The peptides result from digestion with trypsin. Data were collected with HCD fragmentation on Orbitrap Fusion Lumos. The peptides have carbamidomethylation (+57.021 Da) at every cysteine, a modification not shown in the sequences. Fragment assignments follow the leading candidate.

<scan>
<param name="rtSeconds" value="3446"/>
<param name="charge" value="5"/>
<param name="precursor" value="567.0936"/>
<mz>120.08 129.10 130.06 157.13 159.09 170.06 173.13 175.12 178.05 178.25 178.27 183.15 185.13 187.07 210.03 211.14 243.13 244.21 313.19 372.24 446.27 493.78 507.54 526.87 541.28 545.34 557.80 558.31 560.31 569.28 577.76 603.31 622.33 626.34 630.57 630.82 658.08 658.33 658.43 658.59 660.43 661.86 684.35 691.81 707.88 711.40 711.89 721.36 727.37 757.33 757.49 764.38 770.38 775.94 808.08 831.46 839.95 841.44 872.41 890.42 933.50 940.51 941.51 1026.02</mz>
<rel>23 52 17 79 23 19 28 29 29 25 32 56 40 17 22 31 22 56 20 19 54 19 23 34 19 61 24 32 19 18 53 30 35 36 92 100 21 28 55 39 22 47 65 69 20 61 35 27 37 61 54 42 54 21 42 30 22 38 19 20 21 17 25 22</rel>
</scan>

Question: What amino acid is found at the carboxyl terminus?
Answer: The residue is arginine (R).

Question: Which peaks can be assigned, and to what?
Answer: 175.12 y1 +R | 372.24 y5(2+) | 493.78 y8(2+) +AGD | 557.80 y9(2+) +Q | 626.34 y10(2+) +H | 661.86 y11(2+) +A | 711.40 y12(2+) +V | 839.95 y14(2+) +EK | 560.31 y14(3+) | 622.33 y16(3+) +GE | 1026.02 y18(2+) +GE | 684.35 y18(3+) | 727.37 y19(3+) +E | 770.38 y20(3+) +E | 808.08 y21(3+) +L | 185.13 b2 +AL | 313.19 b3 +Q | 764.38 b7-17 | 157.13 a2 | 159.09 imm W | 558.31 y9(2+) isotope

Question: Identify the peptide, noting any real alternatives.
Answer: ALQPLEEGEGEEKVAHQAGDRWLIR 99%

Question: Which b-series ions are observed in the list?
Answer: b2 and b3.

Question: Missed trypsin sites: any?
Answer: 2, C-terminal to K13 and R21.

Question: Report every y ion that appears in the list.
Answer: y1, y5, y8, y9, y10, y11, y12, y14, y16, y18, y19, y20 and y21.